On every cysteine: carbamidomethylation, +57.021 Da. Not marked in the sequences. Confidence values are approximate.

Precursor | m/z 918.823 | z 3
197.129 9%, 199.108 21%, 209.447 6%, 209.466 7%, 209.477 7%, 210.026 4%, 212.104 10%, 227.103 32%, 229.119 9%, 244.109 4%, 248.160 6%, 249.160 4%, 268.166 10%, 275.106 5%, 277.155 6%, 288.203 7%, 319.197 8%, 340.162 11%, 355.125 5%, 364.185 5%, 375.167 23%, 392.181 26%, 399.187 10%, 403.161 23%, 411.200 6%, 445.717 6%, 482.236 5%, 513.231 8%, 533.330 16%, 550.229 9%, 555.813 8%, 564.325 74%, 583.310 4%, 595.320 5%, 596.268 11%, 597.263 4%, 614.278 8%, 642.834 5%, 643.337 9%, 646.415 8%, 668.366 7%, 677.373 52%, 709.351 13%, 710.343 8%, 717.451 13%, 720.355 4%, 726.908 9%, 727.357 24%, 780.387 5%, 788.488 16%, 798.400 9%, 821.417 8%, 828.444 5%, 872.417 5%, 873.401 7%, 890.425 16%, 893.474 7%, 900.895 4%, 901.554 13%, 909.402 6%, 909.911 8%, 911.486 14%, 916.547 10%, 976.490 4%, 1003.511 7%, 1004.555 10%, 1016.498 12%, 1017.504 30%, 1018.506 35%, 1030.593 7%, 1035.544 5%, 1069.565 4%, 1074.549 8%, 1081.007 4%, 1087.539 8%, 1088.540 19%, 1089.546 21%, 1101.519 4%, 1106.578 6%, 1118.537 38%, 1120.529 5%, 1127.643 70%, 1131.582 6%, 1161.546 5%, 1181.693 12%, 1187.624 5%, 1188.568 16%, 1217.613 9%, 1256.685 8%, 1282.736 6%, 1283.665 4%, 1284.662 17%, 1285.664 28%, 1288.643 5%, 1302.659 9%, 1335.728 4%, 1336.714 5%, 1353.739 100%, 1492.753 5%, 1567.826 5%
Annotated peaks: 248.160 = y2, 319.197 = y3, 533.330 = y5, 646.415 = y6, 717.451 = y7, 788.488 = y8, 916.547 = y9, 1030.593 = y10, 1127.643 = y11, 564.325 = y11++, 1256.685 = y12, 1353.739 = y13, 677.373 = y13++, 726.908 = y14++, 1567.826 = y15, 1285.664 = y24++, 583.310 = b6, 798.400 = b8, 911.486 = b9, 1074.549 = b10, 1187.624 = b11, 1302.659 = b12, 555.813 = y11-NH3++, 1335.728 = y13-H2O, 1336.714 = y13-NH3, 668.366 = y13-H2O++, 780.387 = b8-H2O, 893.474 = b9-H2O, 197.129 = internal VP, 199.108 = internal PT, 212.104 = internal PN, 227.103 = internal PE, 229.119 = internal LD, 249.160 = internal IY-CO, 277.155 = internal IY, 340.162 = internal PNQ, 392.181 = internal YLD, 399.187 = internal PTAE, 411.200 = internal PNQA, 482.236 = internal PNQAA, 513.231 = internal PTAEN, 595.320 = internal PNQAAI, 614.278 = internal PTAENT
Top candidate: AIPTAENTIYLDVPEPNQAAITLATK 99%
Share of listed intensity explained: 55%; Cleavages seen: 18 of 25; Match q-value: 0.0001; Protein: Sll1469 protein (sll1469, P73419); Residues: 226-251; Taxon: Synechocystis sp.; Precursor neutral mass: 2753.447 Da

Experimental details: Organism of origin: Synechocystis sp. PCC 6803 substr. GT-I. Sample conditions: strain: PCC 6803 substrain GT-I; material: cells; medium: BG-11; setting: turbidostat photobioreactor, artificial day-night light regime, 7% CO2. Proteins were cut into peptides with trypsin. Tandem mass spectra were obtained on Q Exactive HF by means of HCD fragmentation.